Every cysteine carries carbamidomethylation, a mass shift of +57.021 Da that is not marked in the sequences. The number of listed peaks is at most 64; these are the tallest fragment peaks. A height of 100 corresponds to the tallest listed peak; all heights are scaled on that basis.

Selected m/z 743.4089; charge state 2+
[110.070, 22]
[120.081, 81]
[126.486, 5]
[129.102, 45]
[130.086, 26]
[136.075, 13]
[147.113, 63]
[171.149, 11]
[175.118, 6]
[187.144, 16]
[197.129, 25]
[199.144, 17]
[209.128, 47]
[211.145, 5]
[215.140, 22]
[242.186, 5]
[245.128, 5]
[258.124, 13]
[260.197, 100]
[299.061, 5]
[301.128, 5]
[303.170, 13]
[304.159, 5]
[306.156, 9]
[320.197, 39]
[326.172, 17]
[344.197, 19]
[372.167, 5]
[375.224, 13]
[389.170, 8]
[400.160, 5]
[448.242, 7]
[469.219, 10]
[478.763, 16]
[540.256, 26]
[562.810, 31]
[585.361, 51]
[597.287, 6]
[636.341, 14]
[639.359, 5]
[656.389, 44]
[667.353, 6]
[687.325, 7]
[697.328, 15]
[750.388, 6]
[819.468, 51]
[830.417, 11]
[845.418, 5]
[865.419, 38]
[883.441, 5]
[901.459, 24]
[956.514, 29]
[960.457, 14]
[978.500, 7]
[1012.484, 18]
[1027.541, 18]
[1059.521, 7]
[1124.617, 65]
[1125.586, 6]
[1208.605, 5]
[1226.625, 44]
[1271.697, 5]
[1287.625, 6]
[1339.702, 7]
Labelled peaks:
260.197 → y2
120.081 → imm. F
1124.617 → y10
147.113 → y1
819.468 → y7
585.361 → y5
129.102 → y1-H2O
1226.625 → b11
656.389 → y6
562.810 → y10^2+
956.514 → y8
130.086 → y1-NH3
540.256 → PAHYA internal
197.129 → b2-H2O
901.459 → b8
110.070 → imm. H
215.140 → b2
344.197 → b3-H2O
1027.541 → y9
326.172 → PID internal
187.144 → a2
478.763 → y8^2+
636.341 → y11^2+
375.224 → y3
136.075 → imm. Y
830.417 → b7
469.219 → PAHY internal
306.156 → PAH internal
1339.702 → b12
667.353 → b6
245.128 → FP internal
639.359 → y6-NH3
883.441 → b8-H2O
242.186 → y2-H2O
301.128 → HY internal
211.145 → PI internal
1271.697 → y11
372.167 → AHY internal
1208.605 → b11-H2O
Leading candidate: LTFPAHYAPIDIK, probability 0.99
Molecular formula: C72H108N16O18
Precursor error: +0.3 ppm
Intensity explained: 75%
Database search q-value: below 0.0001
Protein's organism: Sordaria macrospora
Residues the ladder does not order: L1-T2, P9-I10

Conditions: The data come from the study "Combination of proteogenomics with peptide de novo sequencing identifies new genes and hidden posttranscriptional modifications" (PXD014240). The sample derives from Sordaria macrospora. Conditions of this sample: strain: R19027 (wild type); genotype: wild type; genome: PRJNA391581; material: mycelium; time: 7 days; medium: BMM liquid medium; method: trypsin digestion, pH 8. Protein cleavage by trypsin.